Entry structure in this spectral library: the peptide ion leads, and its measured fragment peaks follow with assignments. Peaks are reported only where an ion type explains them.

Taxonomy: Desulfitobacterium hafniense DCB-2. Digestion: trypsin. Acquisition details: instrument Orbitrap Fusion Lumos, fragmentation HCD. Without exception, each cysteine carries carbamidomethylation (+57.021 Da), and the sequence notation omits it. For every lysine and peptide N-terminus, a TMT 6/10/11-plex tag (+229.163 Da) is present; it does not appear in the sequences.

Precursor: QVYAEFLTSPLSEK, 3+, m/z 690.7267
102.06/36 = imm E
120.08/400 = imm F
136.08/43 = imm Y
157.10/35 = SP-CO internal
183.15/144 = PL-CO internal
185.09/27 = SP internal
197.13/40 = LT-H2O internal
201.09/42 = AE internal
211.15/55 = PL internal
215.14/16 = LT internal
230.17/176 = intact tag
280.17/22 = SPL-H2O internal
298.18/34 = SPL internal
330.24/37 = a1
358.23/170 = b1
364.15/12 = YAE internal
376.28/209 = y1
392.74/14 = y5-H2O++
401.75/55 = y5++
429.31/38 = a2
457.30/236 = b2
487.31/17 = y2-H2O
505.32/158 = y2
574.34/28 = y3-H2O
592.35/538 = y3
620.36/280 = b3
687.43/15 = y4-H2O
705.44/191 = y4
784.48/18 = y5-H2O
792.45/106 = a5
802.49/506 = y5
820.44/999 = b5
871.51/13 = y6-H2O
889.52/123 = y6
939.52/95 = a6
949.50/12 = b6-H2O
967.51/441 = b6
990.57/94 = y7
1052.60/13 = a7
1080.60/82 = b7
1163.64/33 = b8-H2O
1181.65/17 = b8
1250.67/15 = b9-H2O
Confidence in the match: 99%

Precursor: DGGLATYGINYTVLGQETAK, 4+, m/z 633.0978
136.08/999 = imm Y
143.12/124 = GL-CO internal
171.11/79 = GL internal
173.13/86 = TV-CO internal
186.09/136 = GQ internal
201.12/80 = TV internal
228.14/65 = IN internal
230.17/303 = intact tag
237.12/130 = TY-CO internal
247.11/89 = TY-H2O internal
250.12/135 = NY-CO internal
258.11/58 = QE internal
265.12/86 = TY internal
278.11/173 = NY internal
285.16/89 = GIN internal
299.17/70 = LGQ internal
322.14/63 = TYG internal
345.20/68 = b1
361.15/396 = NYT-H2O internal
376.28/912 = y1
379.16/75 = NYT internal
447.32/881 = y2
448.22/64 = YGIN internal
459.24/426 = b3
544.33/353 = a4
548.36/814 = y3
572.33/817 = b4
615.37/141 = a5
643.36/878 = b5
659.40/173 = y4-H2O
677.41/442 = y4
716.42/121 = a6
726.40/672 = b6-H2O
744.41/798 = b6
788.44/67 = y5-NH3
805.47/100 = y5
844.48/151 = y6-H2O
845.47/120 = y6-NH3
862.49/503 = y6
879.48/73 = a7
889.47/106 = b7-H2O
907.48/243 = b7
946.49/113 = b8-H2O
957.56/86 = y7-H2O
964.50/954 = b8
975.57/265 = y7
1074.64/66 = y8
1077.58/215 = b9
1191.63/118 = b10
Confidence in the match: 99%

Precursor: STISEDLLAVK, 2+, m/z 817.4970
201.12/18 = IS internal
230.17/570 = intact tag
289.21/79 = a1
317.20/195 = b1
332.11/78 = SED internal
342.20/18 = DLL internal
376.28/460 = y1
390.26/106 = a2
400.24/48 = b2-H2O
418.25/331 = b2
445.19/49 = ISED internal
475.35/252 = y2
503.34/128 = a3
513.33/32 = b3-H2O
531.34/208 = b3
546.38/290 = y3
590.37/21 = a4
600.36/32 = b4-H2O
618.37/130 = b4
659.47/131 = y4
719.42/46 = a5
729.40/27 = b5-H2O
747.41/127 = b5
772.55/191 = y5
808.49/64 = p-H2O++
844.43/57 = b6-H2O
862.44/999 = b6
887.58/88 = y6
947.53/87 = a7
957.51/36 = b7-H2O
975.52/486 = b7
1016.62/61 = y7
1060.61/56 = a8
1070.60/32 = b8-H2O
1088.61/372 = b8
1103.66/173 = y8
1141.63/29 = b9-H2O
1159.65/285 = b9
1216.74/49 = y9
1258.71/95 = b10
1317.79/37 = y10
Confidence in the match: 99%